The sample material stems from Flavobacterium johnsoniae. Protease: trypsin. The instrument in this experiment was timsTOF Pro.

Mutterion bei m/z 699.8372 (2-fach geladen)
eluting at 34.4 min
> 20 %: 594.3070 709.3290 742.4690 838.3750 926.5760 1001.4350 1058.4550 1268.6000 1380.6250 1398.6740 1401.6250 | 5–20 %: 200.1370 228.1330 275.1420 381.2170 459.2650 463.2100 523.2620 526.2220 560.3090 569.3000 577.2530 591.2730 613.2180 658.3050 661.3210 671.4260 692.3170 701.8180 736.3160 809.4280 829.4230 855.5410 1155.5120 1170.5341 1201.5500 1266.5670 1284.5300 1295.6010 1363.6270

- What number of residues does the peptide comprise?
  A total of 12 residues.

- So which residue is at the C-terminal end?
  Arginine, written R.

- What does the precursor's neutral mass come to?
  The m/z less the proton mass (1.00728), all multiplied by 2, is 1397.660 Da.

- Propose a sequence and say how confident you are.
  LNLGYEN[Deamidated]ANSFR
Confidence in the match: 99%
Not ruled out: n/a

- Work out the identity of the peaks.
  - a_2, 200.1370
- b_2, 228.1330
- b_4-NH3, 381.2170
- y_4, 523.2620
- y_5, 594.3070
- y_6, 709.3290
- y_7, 838.3750
- y_8, 1001.4350
- y_9, 1058.4550
- precursor, 1398.6740

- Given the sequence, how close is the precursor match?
  Compared with the calculated m/z (699.8360), the error amounts to +1.6 ppm.

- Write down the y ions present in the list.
  y4, y5, y6, y7, y8 and y9.

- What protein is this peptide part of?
  TonB-dependent receptor (BKM63_19530, A0A1J7BN65), residues 276 to 287 (not unique: other genes encoding it, 1).

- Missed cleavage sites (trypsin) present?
  Missed sites: 0.